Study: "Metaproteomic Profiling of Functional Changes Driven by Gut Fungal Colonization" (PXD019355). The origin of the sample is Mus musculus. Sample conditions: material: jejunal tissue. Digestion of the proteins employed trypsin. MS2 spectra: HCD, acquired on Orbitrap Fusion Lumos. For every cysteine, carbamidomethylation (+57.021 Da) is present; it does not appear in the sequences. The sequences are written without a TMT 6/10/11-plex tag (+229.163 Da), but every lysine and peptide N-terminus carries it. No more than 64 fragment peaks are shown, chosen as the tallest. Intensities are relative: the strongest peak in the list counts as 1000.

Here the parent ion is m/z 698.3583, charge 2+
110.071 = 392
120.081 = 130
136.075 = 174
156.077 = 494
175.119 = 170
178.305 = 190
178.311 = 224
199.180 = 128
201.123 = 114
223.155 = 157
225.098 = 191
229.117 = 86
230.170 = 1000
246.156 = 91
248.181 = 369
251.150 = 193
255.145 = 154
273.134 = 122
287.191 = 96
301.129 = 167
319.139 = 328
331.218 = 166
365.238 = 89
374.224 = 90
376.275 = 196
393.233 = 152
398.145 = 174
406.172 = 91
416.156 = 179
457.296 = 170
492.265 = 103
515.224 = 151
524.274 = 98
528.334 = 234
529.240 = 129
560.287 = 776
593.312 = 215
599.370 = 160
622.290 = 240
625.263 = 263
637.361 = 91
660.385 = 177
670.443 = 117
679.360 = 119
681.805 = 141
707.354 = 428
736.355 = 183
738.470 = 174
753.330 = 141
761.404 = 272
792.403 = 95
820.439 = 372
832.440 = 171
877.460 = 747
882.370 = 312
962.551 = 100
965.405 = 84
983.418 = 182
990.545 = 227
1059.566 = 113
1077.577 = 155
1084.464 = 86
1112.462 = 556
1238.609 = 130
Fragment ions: y2 = 319.14, y3 = 406.17, b1 = 287.19, b2 = 374.22, b4 = 560.29, b5 = 707.35, b6 = 820.44, b7 = 877.46, b8 = 990.55, b9 = 1077.58, y2-H2O = 301.13, b9-H2O = 1059.57, a5 = 679.36, a8 = 962.55, imm H = 110.07, imm F = 120.08, imm Y = 136.08, tag ion = 230.17
Peptide call: GSADFLGLSHY
Certainty: confident, 99%
Modified residues: only the fixed ones
Elemental formula: C61[13C]4H95N14[15N]O19
Intensity explained: 40%
Precursor neutral mass: 1394.702 Da